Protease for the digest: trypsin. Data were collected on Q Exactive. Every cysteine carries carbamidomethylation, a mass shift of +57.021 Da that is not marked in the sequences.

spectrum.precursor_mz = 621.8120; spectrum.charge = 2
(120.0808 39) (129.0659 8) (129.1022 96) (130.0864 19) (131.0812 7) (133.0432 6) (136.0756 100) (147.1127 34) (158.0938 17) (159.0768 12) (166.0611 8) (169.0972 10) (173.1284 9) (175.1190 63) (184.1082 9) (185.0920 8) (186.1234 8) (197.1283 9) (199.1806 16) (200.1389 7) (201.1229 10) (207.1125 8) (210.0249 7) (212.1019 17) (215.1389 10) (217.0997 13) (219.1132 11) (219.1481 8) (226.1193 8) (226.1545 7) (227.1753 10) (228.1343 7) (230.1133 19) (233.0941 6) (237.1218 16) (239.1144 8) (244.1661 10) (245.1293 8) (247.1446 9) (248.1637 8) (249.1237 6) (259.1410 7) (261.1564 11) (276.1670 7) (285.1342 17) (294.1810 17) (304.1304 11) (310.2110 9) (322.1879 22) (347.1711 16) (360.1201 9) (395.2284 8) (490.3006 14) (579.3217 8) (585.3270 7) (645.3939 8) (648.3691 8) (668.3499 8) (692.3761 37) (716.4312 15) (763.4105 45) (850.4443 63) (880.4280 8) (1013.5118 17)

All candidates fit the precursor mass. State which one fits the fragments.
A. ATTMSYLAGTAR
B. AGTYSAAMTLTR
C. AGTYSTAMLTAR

AGTYSAAMTLTR, option B.

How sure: confident
Annotation:
| m/z | ion |
|---|---|
| 129.0659 | b2 |
| 136.0756 | imm Y |
| 158.0938 | y1-17 |
| 175.1190 | y1 |
| 212.1019 | b3-18 |
| 230.1133 | b3 |
| 259.1410 | y2-17 |
| 276.1670 | y2 |
| 304.1304 | internal-AMT |
| 490.3006 | y4 |
| 692.3761 | y6 |
| 763.4105 | y7 |
| 850.4443 | y8 |
| 1013.5118 | y9 |